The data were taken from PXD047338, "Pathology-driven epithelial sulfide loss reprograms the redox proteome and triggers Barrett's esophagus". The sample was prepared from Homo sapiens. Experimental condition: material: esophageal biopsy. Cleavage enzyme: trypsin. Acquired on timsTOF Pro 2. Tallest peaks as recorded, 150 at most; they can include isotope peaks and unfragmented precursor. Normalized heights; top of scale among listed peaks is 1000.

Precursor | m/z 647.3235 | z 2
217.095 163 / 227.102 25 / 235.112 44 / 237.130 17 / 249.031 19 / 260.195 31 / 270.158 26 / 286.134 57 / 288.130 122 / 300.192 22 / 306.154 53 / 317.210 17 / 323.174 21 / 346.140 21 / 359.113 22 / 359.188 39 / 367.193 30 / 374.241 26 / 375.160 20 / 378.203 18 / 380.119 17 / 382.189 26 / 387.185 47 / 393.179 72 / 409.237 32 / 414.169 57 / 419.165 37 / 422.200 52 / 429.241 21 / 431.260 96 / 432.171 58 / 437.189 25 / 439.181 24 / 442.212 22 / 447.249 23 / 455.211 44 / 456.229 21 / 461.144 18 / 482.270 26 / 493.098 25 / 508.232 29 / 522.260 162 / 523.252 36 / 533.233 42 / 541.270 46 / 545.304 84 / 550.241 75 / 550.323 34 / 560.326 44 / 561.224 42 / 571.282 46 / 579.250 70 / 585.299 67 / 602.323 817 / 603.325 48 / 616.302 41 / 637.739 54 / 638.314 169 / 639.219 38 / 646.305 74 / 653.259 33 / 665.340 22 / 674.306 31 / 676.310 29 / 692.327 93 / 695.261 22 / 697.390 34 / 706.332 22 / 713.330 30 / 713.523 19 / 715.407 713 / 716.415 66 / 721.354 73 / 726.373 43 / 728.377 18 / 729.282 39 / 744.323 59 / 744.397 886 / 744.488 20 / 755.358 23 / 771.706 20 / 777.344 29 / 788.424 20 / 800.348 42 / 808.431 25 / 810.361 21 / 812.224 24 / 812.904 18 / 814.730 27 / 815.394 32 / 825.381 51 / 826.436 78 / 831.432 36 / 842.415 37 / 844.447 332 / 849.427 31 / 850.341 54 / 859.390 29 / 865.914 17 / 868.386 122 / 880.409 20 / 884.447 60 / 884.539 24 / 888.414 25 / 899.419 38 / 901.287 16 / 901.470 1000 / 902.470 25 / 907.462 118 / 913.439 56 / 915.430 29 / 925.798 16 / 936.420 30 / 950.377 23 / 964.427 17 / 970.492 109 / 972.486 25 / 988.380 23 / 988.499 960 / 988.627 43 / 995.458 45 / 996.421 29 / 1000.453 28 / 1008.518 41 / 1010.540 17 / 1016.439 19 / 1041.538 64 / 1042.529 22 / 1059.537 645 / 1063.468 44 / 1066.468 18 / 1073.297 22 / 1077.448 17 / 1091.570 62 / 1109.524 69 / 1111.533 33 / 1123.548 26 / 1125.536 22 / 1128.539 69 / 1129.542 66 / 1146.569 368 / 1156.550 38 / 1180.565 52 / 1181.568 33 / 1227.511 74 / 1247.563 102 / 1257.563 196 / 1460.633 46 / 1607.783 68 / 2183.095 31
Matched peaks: [(217.095, "b2-H2O"), (235.112, "b2"), (260.195, "y2"), (288.130, "b3-H2O"), (374.241, "y3"), (375.160, "b4-H2O"), (387.185, "internal SGEL"), (393.179, "b4"), (431.260, "y4"), (545.304, "y5"), (561.224, "b6-H2O"), (579.250, "b6"), (585.299, "y6-NH3"), (602.323, "y6"), (603.325, "y6 isotope"), (638.314, "parent-H2O(2+)"), (674.306, "b7-H2O"), (692.327, "b7"), (715.407, "y7"), (716.415, "y7 isotope"), (826.436, "y8-H2O"), (844.447, "y8"), (884.447, "y9-NH3"), (901.470, "y9"), (902.470, "y9 isotope"), (970.492, "y10-H2O"), (988.499, "y10"), (1016.439, "b11-H2O"), (1041.538, "y11-H2O"), (1059.537, "y11"), (1128.539, "y12-H2O"), (1129.542, "y12-H2O isotope"), (1146.569, "y12")]
Peptide: FSASGELGNGNIK
Confidence in the match: 99%
Next best: none found
Formula: C55H88N16O20
Theoretical neutral mass: 1292.6361 Da
Precursor error: -2.8 ppm
Matched intensity: 56%
Backbone bonds with an ion: 11 of 12
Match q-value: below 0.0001
From protein: Proliferating cell nuclear antigen (PCNA, P12004)
Taxon: Homo sapiens
Neutral mass: 1292.632 Da
Residues the ladder does not order: I12-K13